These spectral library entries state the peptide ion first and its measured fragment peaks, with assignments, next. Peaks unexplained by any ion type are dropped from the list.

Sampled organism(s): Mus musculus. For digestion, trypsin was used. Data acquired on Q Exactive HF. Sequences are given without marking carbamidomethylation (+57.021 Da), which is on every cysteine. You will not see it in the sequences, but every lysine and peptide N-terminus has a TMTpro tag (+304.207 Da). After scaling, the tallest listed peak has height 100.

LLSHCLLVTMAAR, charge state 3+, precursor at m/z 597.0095
158.092 <14> y1-NH3
175.119 <34> y1
229.129 <8> y2-NH3
246.127 <19> int(CL-CO)
274.122 <14> int(CL)
300.166 <13> y3-NH3
305.214 <20> whole tag
369.235 <12> b4-H2O++
378.240 <37> b4++
390.303 <17> a1
418.298 <57> b1
448.233 <11> y4
458.256 <38> b5++
514.798 <11> b6++
531.383 <44> b2
549.281 <44> y5
590.420 <10> a3
600.404 <33> b3-H2O
618.415 <100> b3
648.350 <50> y6
727.477 <8> a4
755.474 <14> b4
761.434 <65> y7
874.518 <47> y8
1034.548 <40> y9
1258.639 <10> y11
Confidence: 0.99

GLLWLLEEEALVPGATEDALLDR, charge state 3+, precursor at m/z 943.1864
155.082 <7> int(PG)
159.092 <17> immonium W
175.119 <28> y1
226.119 <5> int(PGA)
227.175 <5> int(LL)
241.082 <14> int(EE-H2O)
243.134 <17> int(LE)
259.092 <23> int(EE)
305.214 <10> whole tag
356.218 <5> int(LLE)
370.124 <6> int(EEE-H2O)
372.176 <10> int(LEE)
388.135 <7> int(EEE)
475.320 <11> b2
587.352 <32> y5
588.404 <37> b3
702.379 <6> y6
746.489 <7> a4
774.484 <66> b4
887.568 <72> b5
932.469 <5> y8
1000.652 <30> b6
1060.527 <9> y10
1129.695 <12> b7
1157.581 <100> y11
1256.648 <9> y12
Confidence: 0.99

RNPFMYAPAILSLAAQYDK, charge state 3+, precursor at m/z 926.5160
136.076 <74> immonium Y
169.097 <31> int(AP)
282.181 <15> int(PAI)
305.214 <24> whole tag
451.320 <90> y1
557.295 <25> b6++
566.347 <49> y2
592.814 <48> b7++
641.341 <22> b8++
676.859 <90> b9++
677.361 <100> b9++ isotope
713.415 <15> y10++
729.411 <54> y3
733.401 <55> b10++
733.903 <67> b10++ isotope
789.943 <23> b11++
790.445 <36> b11++ isotope
824.454 <30> b12-H2O++
824.956 <53> b12-H2O++ isotope
833.459 <23> b12++
833.961 <33> b12++ isotope
840.442 <15> y4-NH3
857.470 <20> y4
928.506 <26> y5
999.542 <19> y6
1156.626 <24> a7
1184.621 <34> b7
Confidence: 0.99

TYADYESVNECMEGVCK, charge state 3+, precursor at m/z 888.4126
136.076 <38> immonium Y
226.082 <9> int(NE-H2O)
244.093 <15> int(NE)
261.090 <7> int(ME)
264.083 <6> int(CM-CO)
292.078 <6> int(CM)
305.214 <16> whole tag
404.123 <10> int(NEC)
406.262 <19> b1
421.121 <7> int(ECM)
451.320 <51> y1
569.326 <17> b2
611.351 <99> y2
640.363 <23> b3
710.419 <11> y3
755.390 <100> b4
767.441 <42> y4
896.483 <16> y5
918.453 <29> b5
1027.523 <8> y6
1047.496 <43> b6
1116.517 <40> b7-H2O
1134.527 <28> b7
1215.586 <17> b8-H2O
1233.595 <11> b8
1347.638 <7> b9
Confidence: 0.99

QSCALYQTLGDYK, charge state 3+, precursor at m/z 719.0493
136.076 <79> immonium Y
187.144 <12> int(TL-CO)
215.139 <4> int(TL)
292.129 <12> int(YQ)
305.214 <13> whole tag
433.273 <20> b1
451.320 <39> y1
520.305 <8> b2
614.384 <31> y2
652.342 <5> a3
680.336 <28> b3
723.378 <17> a4
729.411 <12> y3
751.373 <100> b4
786.432 <43> y4
836.463 <13> a5
864.457 <91> b5
899.516 <11> y5
999.524 <4> a6
1000.561 <4> y6
1027.520 <21> b6
Confidence: 0.99

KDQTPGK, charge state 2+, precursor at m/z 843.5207
305.214 <26> whole tag
451.320 <29> y1
605.394 <100> y3
706.442 <14> y4
737.517 <32> b1
817.475 <11> y5-NH3
834.500 <15> y5
852.544 <55> b2
949.528 <17> y6
980.602 <27> b3
1053.655 <17> a4
1063.641 <8> b4-H2O
1081.650 <47> b4
Confidence: 0.99